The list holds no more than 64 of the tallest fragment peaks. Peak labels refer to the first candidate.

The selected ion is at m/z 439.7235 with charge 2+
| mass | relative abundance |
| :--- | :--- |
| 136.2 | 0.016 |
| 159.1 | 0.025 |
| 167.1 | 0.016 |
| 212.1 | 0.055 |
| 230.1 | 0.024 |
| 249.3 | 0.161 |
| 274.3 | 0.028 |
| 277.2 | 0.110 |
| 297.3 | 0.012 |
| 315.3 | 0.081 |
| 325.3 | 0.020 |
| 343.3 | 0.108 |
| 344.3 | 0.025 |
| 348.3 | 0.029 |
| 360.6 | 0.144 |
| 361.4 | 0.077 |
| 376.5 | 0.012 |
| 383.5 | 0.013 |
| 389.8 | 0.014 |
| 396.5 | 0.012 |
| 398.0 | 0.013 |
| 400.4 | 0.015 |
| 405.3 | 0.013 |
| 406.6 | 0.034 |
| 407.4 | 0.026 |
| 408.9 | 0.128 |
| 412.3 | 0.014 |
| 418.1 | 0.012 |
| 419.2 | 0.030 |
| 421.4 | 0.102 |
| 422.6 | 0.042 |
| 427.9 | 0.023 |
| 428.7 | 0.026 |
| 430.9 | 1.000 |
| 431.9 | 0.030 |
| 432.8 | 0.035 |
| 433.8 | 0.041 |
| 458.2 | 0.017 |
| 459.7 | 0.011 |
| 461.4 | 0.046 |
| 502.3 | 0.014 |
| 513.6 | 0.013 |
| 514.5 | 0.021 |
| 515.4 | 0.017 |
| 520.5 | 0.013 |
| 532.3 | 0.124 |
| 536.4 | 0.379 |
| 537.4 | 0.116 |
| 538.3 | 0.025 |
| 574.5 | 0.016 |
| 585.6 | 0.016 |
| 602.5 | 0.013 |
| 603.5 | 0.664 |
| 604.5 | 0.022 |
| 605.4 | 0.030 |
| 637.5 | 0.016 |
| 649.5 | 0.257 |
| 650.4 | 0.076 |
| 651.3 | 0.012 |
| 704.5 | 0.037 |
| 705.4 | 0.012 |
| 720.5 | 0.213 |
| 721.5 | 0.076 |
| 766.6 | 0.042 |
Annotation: {"159.1": "b2", "274.3": "y2", "343.3": "b4", "421.4": "y3", "430.9": "parent-H2O(2+)", "536.4": "y4", "537.4": "y4+i", "605.4": "b6", "649.5": "y5", "650.4": "y5+i", "704.5": "b7", "705.4": "b7+i", "720.5": "y6", "721.5": "y6+i"}
Candidate: GTAIDM[Oxidation]VR
Confidence: near certain
Modifications: oxidation on M6
Chemical formula: C35H63N11O13S
Theoretical neutral mass: 877.4328 Da
Explained intensity: 51%
Cleavages seen: 6 of 7
Protein match: Chalcone isomerase domain-containing protein (SELMODRAFT_428339, D8T2I6)
Position in protein: 178-185
Measured neutral mass: 877.432 Da

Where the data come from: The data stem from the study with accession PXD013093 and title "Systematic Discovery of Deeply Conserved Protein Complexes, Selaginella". This sample is of Selaginella moellendorffii origin. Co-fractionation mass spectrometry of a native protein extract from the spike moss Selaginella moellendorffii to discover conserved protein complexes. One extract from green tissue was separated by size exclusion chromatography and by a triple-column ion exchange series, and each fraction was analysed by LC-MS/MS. Proteolysis: trypsin. Note that the instrument was Orbitrap Fusion Lumos. Fragments were measured at unit resolution, so match them within 0.5 m/z.